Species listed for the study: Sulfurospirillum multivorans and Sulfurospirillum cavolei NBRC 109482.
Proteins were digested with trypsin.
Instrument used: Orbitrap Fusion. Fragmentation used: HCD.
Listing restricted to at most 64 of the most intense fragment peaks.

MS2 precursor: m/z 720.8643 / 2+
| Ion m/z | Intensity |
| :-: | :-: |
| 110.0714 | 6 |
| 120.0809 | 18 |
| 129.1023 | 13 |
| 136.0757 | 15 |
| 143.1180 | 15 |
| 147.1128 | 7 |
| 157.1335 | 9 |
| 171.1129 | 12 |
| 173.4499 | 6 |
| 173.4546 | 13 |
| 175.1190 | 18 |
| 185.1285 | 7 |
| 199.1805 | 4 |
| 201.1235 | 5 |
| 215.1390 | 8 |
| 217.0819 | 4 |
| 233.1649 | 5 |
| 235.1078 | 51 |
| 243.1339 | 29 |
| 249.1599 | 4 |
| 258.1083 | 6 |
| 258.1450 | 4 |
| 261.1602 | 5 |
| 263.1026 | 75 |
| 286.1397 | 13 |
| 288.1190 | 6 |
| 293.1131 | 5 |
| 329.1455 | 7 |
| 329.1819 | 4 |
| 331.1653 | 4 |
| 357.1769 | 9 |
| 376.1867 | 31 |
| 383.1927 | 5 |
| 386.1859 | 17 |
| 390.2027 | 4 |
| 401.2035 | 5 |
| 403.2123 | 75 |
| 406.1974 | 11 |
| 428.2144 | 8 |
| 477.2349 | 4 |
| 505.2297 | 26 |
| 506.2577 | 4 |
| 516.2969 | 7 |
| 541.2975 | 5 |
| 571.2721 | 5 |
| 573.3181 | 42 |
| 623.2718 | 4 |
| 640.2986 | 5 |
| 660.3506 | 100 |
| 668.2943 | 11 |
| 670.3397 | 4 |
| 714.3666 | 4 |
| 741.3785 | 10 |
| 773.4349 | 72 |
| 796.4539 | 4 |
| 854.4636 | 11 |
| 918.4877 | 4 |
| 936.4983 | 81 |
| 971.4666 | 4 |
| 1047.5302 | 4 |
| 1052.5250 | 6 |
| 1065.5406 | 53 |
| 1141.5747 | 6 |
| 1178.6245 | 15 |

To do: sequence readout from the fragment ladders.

Precursor m/z 720.8643 at 2+ works out to 1439.714 Da neutral mass.

y-ion series, C-terminus onward, starting at 19.018 (water plus a proton):
y1 175.1190: +156.1012 = R
y3 403.2123: +228.0933 = a gap that could be D + L/I, or E + V, or M + P, or N + N
y4 516.2969: +113.0846 = L/I
y5 573.3181: +57.0212 = G
y6 660.3506: +87.0325 = S
y7 773.4349: +113.0843 = L/I
y8 936.4983: +163.0634 = Y
y9 1065.5406: +129.0423 = E
y10 1178.6245: +113.0839 = L/I
The last y ion falls 262.10 short of MH+, which corresponds to a gap that could be D + F, or M + M

The b ions, taken from the N-terminus, build up from a proton (1.007):
b2 263.1026: +262.0953 = a gap that could be D + F, or M + M
b3 376.1867: +113.0841 = L/I
b4 505.2297: +129.0430 = E
b5 668.2943: +163.0646 = Y

That gives <gap 262.0953>LEYLSGL<gap 228.0933>R; these steps do not settle the rest. Any L could be I.

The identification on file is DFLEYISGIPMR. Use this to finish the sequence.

- DF: calculated 262.095, observed 262.0953
- PM: calculated 228.093, observed 228.0933
The whole peptide comes to 1439.712 Da, against 1439.714 measured.

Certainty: 99%
Identified fragments: 175.1190: y1 | 403.2123: y3 | 516.2969: y4 | 573.3181: y5 | 660.3506: y6 | 773.4349: y7 | 936.4983: y8 | 1065.5406: y9 | 1178.6245: y10 | 263.1026: b2 | 376.1867: b3 | 505.2297: b4 | 668.2943: b5 | 386.1859: y3-NH3 | 918.4877: y8-H2O | 1047.5302: y9-H2O | 235.1078: a2 | 477.2349: a4 | 640.2986: a5 | 143.1180: internal GI-CO | 171.1129: internal GI | 201.1235: internal IS | 215.1390: internal LE-CO | 233.1649: internal FL-CO | 243.1339: internal LE | 258.1450: internal ISG | 261.1602: internal FL | 293.1131: internal EY | 390.2027: internal FLE | 406.1974: internal LEY | 120.0809: immonium F | 136.0757: immonium Y